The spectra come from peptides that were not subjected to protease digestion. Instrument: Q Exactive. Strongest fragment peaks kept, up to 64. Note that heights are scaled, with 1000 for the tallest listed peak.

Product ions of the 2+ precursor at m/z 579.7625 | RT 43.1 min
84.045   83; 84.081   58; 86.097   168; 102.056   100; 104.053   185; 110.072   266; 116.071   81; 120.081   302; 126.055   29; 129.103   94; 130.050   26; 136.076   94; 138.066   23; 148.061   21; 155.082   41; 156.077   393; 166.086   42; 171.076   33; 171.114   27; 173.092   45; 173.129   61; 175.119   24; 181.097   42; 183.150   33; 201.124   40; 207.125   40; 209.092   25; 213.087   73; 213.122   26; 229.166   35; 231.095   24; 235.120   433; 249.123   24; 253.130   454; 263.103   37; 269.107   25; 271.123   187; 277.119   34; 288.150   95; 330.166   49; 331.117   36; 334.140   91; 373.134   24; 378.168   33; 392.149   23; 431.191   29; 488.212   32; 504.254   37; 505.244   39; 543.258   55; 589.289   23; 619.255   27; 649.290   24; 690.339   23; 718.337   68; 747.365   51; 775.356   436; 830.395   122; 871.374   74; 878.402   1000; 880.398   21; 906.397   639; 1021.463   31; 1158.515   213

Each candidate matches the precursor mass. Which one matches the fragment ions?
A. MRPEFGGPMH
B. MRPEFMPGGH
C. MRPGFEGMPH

Result: C, MRPGFEGMPH. A count of matched b and y ions gives 5 for A, 3 for B and 8 for C.

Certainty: 0.99
Fragment annotation: 84.05 (E-H2O immonium), 102.06 (E immonium), 104.05 (M immonium), 110.07 (H immonium), 120.08 (F immonium), 138.07 (y1-H2O), 155.08 (internal PG), 156.08 (y1), 235.12 (y2-H2O), 249.12 (internal FE-CO), 253.13 (y2), 271.12 (b2-NH3), 277.12 (internal FE), 288.15 (b2), 334.14 (internal GFE), 431.19 (internal PGFE), 488.21 (internal PGFEG), 589.29 (b5), 619.26 (internal PGFEGM), 690.34 (a6), 718.34 (b6), 747.37 (a7), 775.36 (b7), 871.37 (y8), 878.40 (a8), 906.40 (b8), 1158.52 (precursor)